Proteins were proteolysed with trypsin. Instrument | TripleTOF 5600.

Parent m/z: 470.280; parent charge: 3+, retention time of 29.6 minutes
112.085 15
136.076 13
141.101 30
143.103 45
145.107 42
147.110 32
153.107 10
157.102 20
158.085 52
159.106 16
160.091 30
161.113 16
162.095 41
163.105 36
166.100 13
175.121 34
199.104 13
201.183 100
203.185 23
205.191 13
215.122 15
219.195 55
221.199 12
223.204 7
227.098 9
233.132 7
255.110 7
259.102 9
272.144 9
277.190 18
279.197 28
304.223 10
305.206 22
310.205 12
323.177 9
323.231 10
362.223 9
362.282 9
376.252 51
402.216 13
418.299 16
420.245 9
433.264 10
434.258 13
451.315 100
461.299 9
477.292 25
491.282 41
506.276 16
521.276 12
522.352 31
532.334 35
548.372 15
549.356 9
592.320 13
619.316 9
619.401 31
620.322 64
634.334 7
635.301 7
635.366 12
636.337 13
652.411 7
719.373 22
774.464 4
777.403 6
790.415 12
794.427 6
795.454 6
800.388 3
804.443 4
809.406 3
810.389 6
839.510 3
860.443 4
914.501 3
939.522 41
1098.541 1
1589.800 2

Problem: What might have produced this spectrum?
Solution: [+304.2054]-ADEVAPAK[+304.2054]
Match confidence: firm, 98%

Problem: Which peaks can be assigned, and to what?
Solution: 310.21: y3^2, 376.25: b1, 451.32: y1, 491.28: b2, 522.35: y2, 592.32: a3, 619.40: y3, 620.32: b3, 719.37: b4, 790.42: b5

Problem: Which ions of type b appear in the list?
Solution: b1, b2, b3, b4 and b5.

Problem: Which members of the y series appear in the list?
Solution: y1, y2 and y3.